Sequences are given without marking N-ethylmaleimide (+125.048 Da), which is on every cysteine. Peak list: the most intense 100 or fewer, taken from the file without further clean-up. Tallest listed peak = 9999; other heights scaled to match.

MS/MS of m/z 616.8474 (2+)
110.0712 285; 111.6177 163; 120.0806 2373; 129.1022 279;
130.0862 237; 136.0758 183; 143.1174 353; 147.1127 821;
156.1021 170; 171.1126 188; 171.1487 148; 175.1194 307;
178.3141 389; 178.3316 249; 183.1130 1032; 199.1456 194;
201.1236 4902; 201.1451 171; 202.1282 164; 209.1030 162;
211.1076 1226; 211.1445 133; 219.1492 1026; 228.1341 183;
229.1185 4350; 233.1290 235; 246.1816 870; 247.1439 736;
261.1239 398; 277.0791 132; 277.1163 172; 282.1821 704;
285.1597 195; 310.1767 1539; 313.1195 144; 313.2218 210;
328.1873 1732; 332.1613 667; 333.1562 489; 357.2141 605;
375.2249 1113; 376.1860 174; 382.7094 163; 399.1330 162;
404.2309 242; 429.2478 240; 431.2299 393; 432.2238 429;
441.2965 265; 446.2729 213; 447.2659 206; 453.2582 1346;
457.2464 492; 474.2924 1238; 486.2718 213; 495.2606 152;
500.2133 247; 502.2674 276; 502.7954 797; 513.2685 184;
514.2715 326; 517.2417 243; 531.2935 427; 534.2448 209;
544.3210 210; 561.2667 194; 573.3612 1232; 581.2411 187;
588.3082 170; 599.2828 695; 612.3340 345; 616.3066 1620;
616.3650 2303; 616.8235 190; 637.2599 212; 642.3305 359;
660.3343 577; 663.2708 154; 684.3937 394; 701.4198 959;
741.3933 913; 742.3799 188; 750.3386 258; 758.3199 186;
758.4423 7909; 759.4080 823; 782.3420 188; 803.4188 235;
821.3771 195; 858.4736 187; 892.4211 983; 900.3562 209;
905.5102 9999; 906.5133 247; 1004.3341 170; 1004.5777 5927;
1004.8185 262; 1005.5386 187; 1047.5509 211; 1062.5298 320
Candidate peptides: {"EVVFGQVVEVK": "99%"}
Modified residues: none; Chemical formula: C57H93N13O17; Error: -0.8 ppm; Bonds covered: 9 of 10; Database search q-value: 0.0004; Observed mass: 1231.680 Da; Stretches of unproven order: E1-V2
Explained peaks:
m/z 147.1127: y1 +K
m/z 246.1816: y2 +V
m/z 375.2249: y3 +E
m/z 474.2924: y4 +V
m/z 573.3612: y5 +V
m/z 701.4198: y6 +Q
m/z 758.4423: y7 +G
m/z 905.5102: y8 +F
m/z 453.2582: y8^2
m/z 1004.5777: y9 +V
m/z 502.7954: y9^2
m/z 229.1185: b2 +EV
m/z 328.1873: b3 +V
m/z 660.3343: b6 +FGQ
m/z 759.4080: b7 +V
m/z 858.4736: b8 +V
m/z 129.1022: y1-H2O
m/z 130.0862: y1-NH3
m/z 357.2141: y3-H2O
m/z 684.3937: y6-NH3
m/z 211.1076: b2-H2O
m/z 310.1767: b3-H2O
m/z 457.2464: b4-H2O
m/z 514.2715: b5-H2O
m/z 642.3305: b6-H2O
m/z 741.3933: b7-H2O
m/z 742.3799: b7-NH3
m/z 201.1236: a2
m/z 171.1487: int. VV-CO
m/z 199.1456: int. VV
m/z 219.1492: int. VF-CO
m/z 228.1341: int. QV
m/z 247.1439: int. VF
m/z 333.1562: int. FGQ
m/z 432.2238: int. VFGQ
m/z 120.0806: immonium F
m/z 202.1282: a2 M+1
m/z 906.5133: y8 M+1

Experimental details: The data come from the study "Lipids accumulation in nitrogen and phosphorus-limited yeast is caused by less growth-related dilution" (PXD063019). The study's record names Yarrowia lipolytica and Rhodotorula toruloides. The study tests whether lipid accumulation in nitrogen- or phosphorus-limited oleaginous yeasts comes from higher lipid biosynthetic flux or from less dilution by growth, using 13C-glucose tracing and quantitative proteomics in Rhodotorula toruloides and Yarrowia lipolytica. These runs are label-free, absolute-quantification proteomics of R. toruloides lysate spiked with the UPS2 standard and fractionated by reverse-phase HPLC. The sample: strain: IFO0880; material: cells; method: label-free data-dependent acquisition, Orbitrap Fusion Lumos. Digestion protease: trypsin. The fragments were produced by HCD.